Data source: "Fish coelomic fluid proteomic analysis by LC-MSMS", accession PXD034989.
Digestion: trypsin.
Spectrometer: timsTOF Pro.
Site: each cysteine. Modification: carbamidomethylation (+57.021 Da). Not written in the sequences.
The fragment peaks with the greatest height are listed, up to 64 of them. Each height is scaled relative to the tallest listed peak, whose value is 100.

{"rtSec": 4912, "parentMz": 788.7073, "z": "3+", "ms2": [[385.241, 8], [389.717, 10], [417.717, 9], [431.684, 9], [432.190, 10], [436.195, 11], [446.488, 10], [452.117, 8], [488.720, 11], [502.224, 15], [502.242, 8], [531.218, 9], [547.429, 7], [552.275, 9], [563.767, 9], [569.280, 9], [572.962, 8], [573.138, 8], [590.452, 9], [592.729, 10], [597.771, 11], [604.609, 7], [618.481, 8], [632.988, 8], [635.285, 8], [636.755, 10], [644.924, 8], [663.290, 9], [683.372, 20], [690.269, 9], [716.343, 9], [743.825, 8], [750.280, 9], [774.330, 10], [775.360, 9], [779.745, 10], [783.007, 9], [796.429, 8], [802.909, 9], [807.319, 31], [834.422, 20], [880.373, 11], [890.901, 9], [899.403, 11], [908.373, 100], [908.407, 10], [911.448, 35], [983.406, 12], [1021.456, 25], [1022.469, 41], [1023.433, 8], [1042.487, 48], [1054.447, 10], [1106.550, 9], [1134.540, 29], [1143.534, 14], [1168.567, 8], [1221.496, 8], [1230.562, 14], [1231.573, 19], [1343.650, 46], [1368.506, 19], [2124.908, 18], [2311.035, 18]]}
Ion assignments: y(8) (911.448); y(9) +M (1042.487); y(10) +T (1143.534); y(11) +S (1230.562); y(12) +L (1343.650); b(6) (807.319); b(7) +T (908.373); b(8) +I (1021.456); b(9) +L (1134.540); b(8)-H2O++ (502.224); a(7) (880.373); a(9) (1106.550); y(11) iso1 (1231.573)
Call: DREEYNTILSTMDNIYSTAK
Match probability: 90%
Modifications: none; Calculated mass: 2363.0951 Da; Intensity explained: 42%; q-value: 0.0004; Observed mass: 2363.100 Da